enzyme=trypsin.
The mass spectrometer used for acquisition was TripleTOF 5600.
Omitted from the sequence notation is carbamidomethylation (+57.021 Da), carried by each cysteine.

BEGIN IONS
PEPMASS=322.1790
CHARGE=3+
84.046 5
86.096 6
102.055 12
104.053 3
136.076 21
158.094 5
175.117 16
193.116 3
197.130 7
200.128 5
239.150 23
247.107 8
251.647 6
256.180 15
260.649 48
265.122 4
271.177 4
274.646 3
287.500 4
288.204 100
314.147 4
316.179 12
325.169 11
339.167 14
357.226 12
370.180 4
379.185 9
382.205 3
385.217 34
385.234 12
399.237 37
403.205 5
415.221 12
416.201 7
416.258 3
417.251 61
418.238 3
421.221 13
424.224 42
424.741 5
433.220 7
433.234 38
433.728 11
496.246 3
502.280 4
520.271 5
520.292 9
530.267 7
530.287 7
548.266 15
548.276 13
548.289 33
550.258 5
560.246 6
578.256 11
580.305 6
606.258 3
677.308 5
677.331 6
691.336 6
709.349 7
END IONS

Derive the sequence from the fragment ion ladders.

The precursor ion at m/z 322.1790 carries charge 3+, so its neutral mass is 963.515 Da.

The y ladder begins at 19.018 (water plus a proton) and is read from the C-terminus:
y1 175.117: +156.099 = R
y2 288.204: +113.087 = L/I
y3 417.251: +129.047 = E
y4 580.305: +163.054 = Y
y5 709.349: +129.044 = E
Interval from the last y ion to the full peptide (MH+): 255.17 = a gap (could be R + V, in either order)

We read the b series from the N-terminus, starting from a proton (1.007):
b2 256.180: +255.173 = a gap (could be R + V, in either order)
b3 385.217: +129.037 = E
b4 548.276: +163.059 = Y
b5 677.331: +129.055 = E
Beyond the last b ion, up to the whole peptide (MH+, less water): 269.18 = a gap (could be L/I + R, in either order)

Putting the steps together: [gap 255.173]EYELR. This is not a full sequence. Mass does not tell L from I, so L stands for either.

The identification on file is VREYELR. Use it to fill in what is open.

Gap 255.173 -> VR (255.170)
Peptide mass: 963.514 Da (calculated).

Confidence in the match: secure, 99%
Ions assigned:
84.05: Imm-E-H2O
86.10: Imm-L/I
102.06: Imm-E
136.08: Imm-Y
158.09: y1-NH3
175.12: y1
193.12: b3²⁺
239.15: b2-NH3
256.18: b2
271.18: y2-NH3
274.65: b4²⁺
288.20: y2
316.18: p-H2O³⁺
339.17: b5²⁺
357.23: a3
385.22: b3
399.24: y3-H2O
417.25: y3
424.22: y6-H2O²⁺
433.23: y6²⁺
520.29: a4
530.27: b4-H2O
548.28: b4
578.26: internal REYE
580.31: y4
677.33: b5
691.34: y5-H2O
709.35: y5